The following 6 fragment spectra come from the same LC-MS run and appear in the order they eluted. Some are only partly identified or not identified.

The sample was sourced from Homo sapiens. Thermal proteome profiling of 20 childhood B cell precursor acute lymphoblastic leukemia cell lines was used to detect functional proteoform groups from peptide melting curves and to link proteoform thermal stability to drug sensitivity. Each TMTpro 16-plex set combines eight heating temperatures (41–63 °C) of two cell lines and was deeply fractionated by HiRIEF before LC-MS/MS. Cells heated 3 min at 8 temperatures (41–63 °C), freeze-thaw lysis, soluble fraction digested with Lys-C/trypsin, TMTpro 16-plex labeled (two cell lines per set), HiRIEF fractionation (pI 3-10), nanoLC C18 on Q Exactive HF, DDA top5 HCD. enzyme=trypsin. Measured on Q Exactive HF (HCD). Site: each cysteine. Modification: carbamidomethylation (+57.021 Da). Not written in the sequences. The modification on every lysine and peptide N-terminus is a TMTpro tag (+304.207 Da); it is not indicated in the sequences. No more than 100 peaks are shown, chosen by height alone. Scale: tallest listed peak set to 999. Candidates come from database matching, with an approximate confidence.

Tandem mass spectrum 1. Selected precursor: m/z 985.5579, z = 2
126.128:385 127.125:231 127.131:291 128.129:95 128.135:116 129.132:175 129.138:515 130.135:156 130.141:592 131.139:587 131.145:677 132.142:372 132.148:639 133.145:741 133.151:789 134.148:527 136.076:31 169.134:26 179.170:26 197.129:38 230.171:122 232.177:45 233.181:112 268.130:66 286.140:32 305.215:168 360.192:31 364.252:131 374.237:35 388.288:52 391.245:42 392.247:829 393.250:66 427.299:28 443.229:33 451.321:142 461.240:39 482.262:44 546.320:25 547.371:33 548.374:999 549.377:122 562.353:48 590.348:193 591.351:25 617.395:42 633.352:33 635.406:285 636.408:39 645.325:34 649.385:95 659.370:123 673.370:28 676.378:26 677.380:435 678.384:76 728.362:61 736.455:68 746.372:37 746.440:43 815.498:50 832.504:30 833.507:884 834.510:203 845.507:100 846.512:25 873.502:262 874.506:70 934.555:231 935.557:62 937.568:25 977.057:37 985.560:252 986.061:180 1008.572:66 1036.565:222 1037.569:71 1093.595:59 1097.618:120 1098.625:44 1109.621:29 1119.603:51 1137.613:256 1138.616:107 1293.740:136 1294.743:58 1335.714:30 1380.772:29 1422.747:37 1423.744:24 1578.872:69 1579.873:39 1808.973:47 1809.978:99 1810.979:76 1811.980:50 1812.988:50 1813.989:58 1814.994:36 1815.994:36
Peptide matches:
1) SPTSPVYTPTSPK (very high)
Molecular formula: C77[13C]14H146N16[15N]4O27 | Precursor mass error: -0.2 ppm | Protein: DNA-directed RNA polymerase II subunit RPB1 (POLR2A, P24928) | Neutral mass: 1969.101 Da | Cleavage: one end was not made by the enzyme | Residues the ladder does not order: P2-T3, P5-V6
Identified fragments: reporter = 126.128 | reporter = 127.125 | reporter = 127.131 | reporter = 128.129 | reporter = 128.135 | reporter = 129.132 | reporter = 129.138 | reporter = 130.135 | reporter = 130.141 | reporter = 131.139 | reporter = 131.145 | reporter = 132.142 | reporter = 132.148 | reporter = 133.145 | reporter = 133.151 | reporter = 134.148 | imm. Y = 136.076 | internal PV-CO = 169.134 | internal PV = 197.129 | internal PTS-H2O = 268.130 | internal PTS = 286.140 | whole tag = 305.215 | internal PVY = 360.192 | a1 = 364.252 | b1 = 392.247 | b1 M+1 = 393.250 | y1 = 451.321 | internal PVYT = 461.240 | internal PTSPV = 482.262 | y2 = 548.374 | y2 M+1 = 549.377 | a3 = 562.353 | b3 = 590.348 | b3 M+1 = 591.351 | y3-H2O = 617.395 | y3 = 635.406 | y3 M+1 = 636.408 | internal PTSPVY = 645.325 | a4 = 649.385 | b4-H2O = 659.370 | b4 = 677.380 | b4 M+1 = 678.384 | y4 = 736.455 | y5-H2O = 815.498 | y5 = 833.507 | y5 M+1 = 834.510 | a6 = 845.507 | a6 M+1 = 846.512 | b6 = 873.502 | b6 M+1 = 874.506 | y6 = 934.555 | y6 M+1 = 935.557 | parent²⁺ = 985.560 | parent²⁺ M+1 = 986.061 | a7 = 1008.572 | b7 = 1036.565 | b7 M+1 = 1037.569 | y7 = 1097.618 | y7 M+1 = 1098.625 | a8 = 1109.621 | b8-H2O = 1119.603 | b8 = 1137.613 | b8 M+1 = 1138.616 | y9 = 1293.740 | y9 M+1 = 1294.743 | b10 = 1335.714 | y10 = 1380.772 | b11 = 1422.747 | b11 M+1 = 1423.744 | y12 = 1578.872 | y12 M+1 = 1579.873

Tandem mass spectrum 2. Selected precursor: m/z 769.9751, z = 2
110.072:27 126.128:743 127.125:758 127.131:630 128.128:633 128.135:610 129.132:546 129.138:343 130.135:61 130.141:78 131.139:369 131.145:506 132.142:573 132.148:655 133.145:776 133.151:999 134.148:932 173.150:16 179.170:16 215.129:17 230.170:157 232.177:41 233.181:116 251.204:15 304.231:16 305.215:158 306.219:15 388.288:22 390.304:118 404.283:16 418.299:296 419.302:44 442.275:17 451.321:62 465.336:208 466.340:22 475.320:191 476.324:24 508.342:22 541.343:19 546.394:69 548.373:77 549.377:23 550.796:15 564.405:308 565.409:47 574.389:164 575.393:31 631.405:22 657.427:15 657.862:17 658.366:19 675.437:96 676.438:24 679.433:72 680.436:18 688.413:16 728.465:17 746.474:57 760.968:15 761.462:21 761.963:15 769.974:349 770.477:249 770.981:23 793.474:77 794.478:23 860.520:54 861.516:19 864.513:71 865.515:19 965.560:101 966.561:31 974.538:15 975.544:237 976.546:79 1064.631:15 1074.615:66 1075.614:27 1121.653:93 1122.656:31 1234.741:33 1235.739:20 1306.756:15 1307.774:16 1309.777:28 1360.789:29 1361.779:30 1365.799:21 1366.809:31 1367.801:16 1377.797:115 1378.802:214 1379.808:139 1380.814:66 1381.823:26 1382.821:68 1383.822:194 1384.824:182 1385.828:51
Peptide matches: no peptide assigned
Neutral mass: 1537.936 Da

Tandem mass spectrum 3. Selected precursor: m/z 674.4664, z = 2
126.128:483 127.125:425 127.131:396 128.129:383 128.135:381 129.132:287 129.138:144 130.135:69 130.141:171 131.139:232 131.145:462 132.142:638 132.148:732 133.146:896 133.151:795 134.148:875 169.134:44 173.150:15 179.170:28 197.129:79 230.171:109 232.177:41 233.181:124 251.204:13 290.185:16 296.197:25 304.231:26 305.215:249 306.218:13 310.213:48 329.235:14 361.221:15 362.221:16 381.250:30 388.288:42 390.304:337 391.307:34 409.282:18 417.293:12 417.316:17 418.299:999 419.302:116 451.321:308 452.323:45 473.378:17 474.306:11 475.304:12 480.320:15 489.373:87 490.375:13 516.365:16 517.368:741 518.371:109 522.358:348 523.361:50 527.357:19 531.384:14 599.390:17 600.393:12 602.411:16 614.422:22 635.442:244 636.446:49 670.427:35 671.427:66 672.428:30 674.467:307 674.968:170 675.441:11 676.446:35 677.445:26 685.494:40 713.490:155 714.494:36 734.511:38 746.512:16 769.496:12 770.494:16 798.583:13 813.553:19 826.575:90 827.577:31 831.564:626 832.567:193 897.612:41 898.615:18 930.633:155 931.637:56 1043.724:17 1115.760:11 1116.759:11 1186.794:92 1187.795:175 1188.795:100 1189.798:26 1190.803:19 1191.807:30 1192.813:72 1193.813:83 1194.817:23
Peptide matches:
1) IVPVIAK (very high)
Molecular formula: C52[13C]14H116N10[15N]4O14 | Precursor mass error: +2.7 ppm | Neutral mass: 1346.918 Da | Cleavage: one end was not made by the enzyme | Residues the ladder does not order: none
Identified fragments: reporter = 126.128 | reporter = 127.125 | reporter = 127.131 | reporter = 128.129 | reporter = 128.135 | reporter = 129.132 | reporter = 129.138 | reporter = 130.135 | reporter = 130.141 | reporter = 131.139 | reporter = 131.145 | reporter = 132.142 | reporter = 132.148 | reporter = 133.146 | reporter = 133.151 | reporter = 134.148 | internal VP-CO = 169.134 | internal VP = 197.129 | internal VPV = 296.197 | whole tag = 305.215 | whole tag M+1 = 306.218 | internal PVI = 310.213 | internal PVIA = 381.250 | a1 = 390.304 | a1 M+1 = 391.307 | internal VPVI = 409.282 | b1 = 418.299 | b1 M+1 = 419.302 | y1 = 451.321 | y1 M+1 = 452.323 | a2 = 489.373 | a2 M+1 = 490.375 | b2 = 517.368 | b2 M+1 = 518.371 | y2 = 522.358 | y2 M+1 = 523.361 | b3 = 614.422 | y3 = 635.442 | y3 M+1 = 636.446 | parent²⁺ = 674.467 | parent²⁺ M+1 = 674.968 | a4 = 685.494 | b4 = 713.490 | b4 M+1 = 714.494 | y4 = 734.511 | a5 = 798.583 | b5 = 826.575 | b5 M+1 = 827.577 | y5 = 831.564 | y5 M+1 = 832.567 | b6 = 897.612 | b6 M+1 = 898.615 | y6 = 930.633 | y6 M+1 = 931.637

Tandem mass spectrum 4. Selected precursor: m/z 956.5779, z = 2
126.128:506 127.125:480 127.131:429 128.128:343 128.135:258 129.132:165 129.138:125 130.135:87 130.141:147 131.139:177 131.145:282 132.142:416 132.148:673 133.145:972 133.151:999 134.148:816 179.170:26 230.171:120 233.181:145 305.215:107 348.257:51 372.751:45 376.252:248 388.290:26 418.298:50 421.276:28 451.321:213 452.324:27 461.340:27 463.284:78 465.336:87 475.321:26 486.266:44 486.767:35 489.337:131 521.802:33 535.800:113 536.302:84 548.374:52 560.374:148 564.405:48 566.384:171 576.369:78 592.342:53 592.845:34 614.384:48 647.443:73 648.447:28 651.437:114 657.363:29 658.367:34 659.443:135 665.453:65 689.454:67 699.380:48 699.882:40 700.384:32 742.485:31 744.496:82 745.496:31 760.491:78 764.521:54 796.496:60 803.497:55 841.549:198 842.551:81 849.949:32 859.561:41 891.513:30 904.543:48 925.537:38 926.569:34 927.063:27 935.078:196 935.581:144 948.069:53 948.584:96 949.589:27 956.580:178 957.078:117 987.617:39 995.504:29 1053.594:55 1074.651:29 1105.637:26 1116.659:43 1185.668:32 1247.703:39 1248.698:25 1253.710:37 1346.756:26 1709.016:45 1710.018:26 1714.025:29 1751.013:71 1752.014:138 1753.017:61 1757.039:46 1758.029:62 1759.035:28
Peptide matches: not identified
Neutral mass: 1911.141 Da

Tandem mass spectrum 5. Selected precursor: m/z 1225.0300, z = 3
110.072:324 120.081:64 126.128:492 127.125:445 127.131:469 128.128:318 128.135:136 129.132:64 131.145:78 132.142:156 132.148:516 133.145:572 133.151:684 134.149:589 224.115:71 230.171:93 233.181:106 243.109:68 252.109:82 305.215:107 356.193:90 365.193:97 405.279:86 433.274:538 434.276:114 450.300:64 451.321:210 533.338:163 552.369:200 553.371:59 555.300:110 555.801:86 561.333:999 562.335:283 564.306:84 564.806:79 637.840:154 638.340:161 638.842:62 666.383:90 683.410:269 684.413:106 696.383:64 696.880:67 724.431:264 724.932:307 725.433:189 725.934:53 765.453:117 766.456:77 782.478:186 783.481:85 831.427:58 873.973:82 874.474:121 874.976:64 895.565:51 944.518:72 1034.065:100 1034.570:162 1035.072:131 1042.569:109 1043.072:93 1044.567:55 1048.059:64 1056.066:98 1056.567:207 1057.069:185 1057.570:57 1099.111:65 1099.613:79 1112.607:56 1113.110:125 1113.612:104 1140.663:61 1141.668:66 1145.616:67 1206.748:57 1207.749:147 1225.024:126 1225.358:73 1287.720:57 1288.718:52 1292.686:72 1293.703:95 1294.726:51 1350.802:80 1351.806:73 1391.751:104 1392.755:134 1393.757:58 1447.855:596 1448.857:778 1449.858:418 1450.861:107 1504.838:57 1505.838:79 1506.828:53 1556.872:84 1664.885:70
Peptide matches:
1) QQPPSTTTFVLNQINHLPPLGSTIVMTK as its M+2 isotope (high)
Molecular formula: C153[13C]14H274N38[15N]4O47S | Protein: Protein strawberry notch homolog 1 (SBNO1, A3KN83) | Neutral mass: 3672.068 Da (M+2 peak) | Residues the ladder does not order: P3-T7, N12-H16, P19-L20, S22-T23
Identified fragments: imm. H = 110.072 | imm. F = 120.081 | reporter = 126.128 | reporter = 127.125 | reporter = 127.131 | reporter = 128.128 | reporter = 128.135 | reporter = 129.132 | reporter = 131.145 | reporter = 132.142 | reporter = 132.148 | reporter = 133.145 | reporter = 133.151 | reporter = 134.149 | internal NH-CO = 224.115 | internal NQ = 243.109 | internal NH = 252.109 | whole tag = 305.215 | internal LNQ = 356.193 | internal INH = 365.193 | a1 = 405.279 | b1 = 433.274 | b1 M+1 = 434.276 | y1 = 451.321 | a2 = 533.338 | y2 = 552.369 | y2 M+1 = 553.371 | b2 = 561.333 | b2 M+1 = 562.335 | y3-NH3 = 666.383 | y3 = 683.410 | y3 M+1 = 684.413 | y11²⁺ = 724.431 | y11²⁺ M+1 = 724.932 | y11²⁺ M+2 = 725.433 | y11²⁺ M+3 = 725.934 | y4-NH3 = 765.453 | y4-NH3 M+1 = 766.456 | y4 = 782.478 | y4 M+1 = 783.481 | y5 = 895.565 | b7 = 1044.567 | b16²⁺ = 1056.066 | b16²⁺ M+1 = 1056.567 | b16²⁺ M+2 = 1057.069 | b16²⁺ M+3 = 1057.570 | b17²⁺ = 1112.607 | b17²⁺ M+1 = 1113.110 | b17²⁺ M+2 = 1113.612 | y8 = 1140.663 | y8 M+1 = 1141.668 | b8 = 1145.616 | b9 = 1292.686 | b21²⁺ = 1294.726 | y10 = 1350.802 | y10 M+1 = 1351.806 | b10 = 1391.751 | b10 M+1 = 1392.755 | b10 M+2 = 1393.757 | y11 = 1447.855 | y11 M+1 = 1448.857 | y11 M+2 = 1449.858 | y11 M+3 = 1450.861 | b11 = 1504.838 | b11 M+1 = 1505.838 | b11 M+2 = 1506.828

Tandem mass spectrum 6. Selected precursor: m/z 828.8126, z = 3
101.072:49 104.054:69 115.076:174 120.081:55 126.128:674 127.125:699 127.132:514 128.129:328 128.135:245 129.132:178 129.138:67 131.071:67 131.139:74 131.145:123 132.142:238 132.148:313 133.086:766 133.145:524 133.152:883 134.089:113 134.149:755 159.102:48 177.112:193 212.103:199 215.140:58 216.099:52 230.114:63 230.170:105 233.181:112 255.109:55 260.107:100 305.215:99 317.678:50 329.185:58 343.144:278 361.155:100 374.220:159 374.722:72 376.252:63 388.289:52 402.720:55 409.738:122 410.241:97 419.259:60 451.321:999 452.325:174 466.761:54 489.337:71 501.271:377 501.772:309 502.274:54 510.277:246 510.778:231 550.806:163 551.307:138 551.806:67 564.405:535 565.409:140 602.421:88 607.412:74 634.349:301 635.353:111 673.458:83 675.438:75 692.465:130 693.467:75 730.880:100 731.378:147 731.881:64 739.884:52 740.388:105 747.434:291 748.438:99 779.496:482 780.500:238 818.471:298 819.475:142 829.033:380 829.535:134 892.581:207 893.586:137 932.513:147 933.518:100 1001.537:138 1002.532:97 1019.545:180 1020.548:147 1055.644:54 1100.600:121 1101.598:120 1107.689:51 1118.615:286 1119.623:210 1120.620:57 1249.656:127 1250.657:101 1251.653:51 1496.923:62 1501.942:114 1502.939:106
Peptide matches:
1) NSQLANSVMQTLLSQLK as its M+1 isotope (very high)
Molecular formula: C95[13C]14H189N25[15N]4O33S | Protein: Fanconi anemia group I protein (FANCI, Q9NVI1) | Neutral mass: 2483.416 Da (M+1 peak) | Residues the ladder does not order: S2-Q3, Q10-L12
Identified fragments: imm. Q = 101.072 | imm. M = 104.054 | reporter = 126.128 | reporter = 127.125 | reporter = 127.132 | reporter = 128.129 | reporter = 128.135 | reporter = 129.132 | reporter = 129.138 | reporter = 131.139 | reporter = 131.145 | reporter = 132.142 | reporter = 132.148 | reporter = 133.145 | reporter = 133.152 | reporter = 134.149 | internal QT-H2O = 212.103 | internal TL = 215.140 | internal SQ = 216.099 | internal QT = 230.114 | internal MQ = 260.107 | whole tag = 305.215 | internal SQL = 329.185 | internal MQT-H2O = 343.144 | internal MQT = 361.155 | b1 = 419.259 | y1 = 451.321 | y1 M+1 = 452.325 | y2 = 564.405 | y2 M+1 = 565.409 | b3 = 634.349 | b3 M+1 = 635.353 | y3-NH3 = 675.438 | y3 = 692.465 | y3 M+1 = 693.467 | b4 = 747.434 | b4 M+1 = 748.438 | y4 = 779.496 | y4 M+1 = 780.500 | b5 = 818.471 | b5 M+1 = 819.475 | y5 = 892.581 | y5 M+1 = 893.586 | b6 = 932.513 | b6 M+1 = 933.518 | b7-H2O = 1001.537 | b7-H2O M+1 = 1002.532 | b7 = 1019.545 | b7 M+1 = 1020.548 | b8-H2O = 1100.600 | b8-H2O M+1 = 1101.598 | b8 = 1118.615 | b8 M+1 = 1119.623 | b8 M+2 = 1120.620 | b9 = 1249.656 | b9 M+1 = 1250.657 | b9 M+2 = 1251.653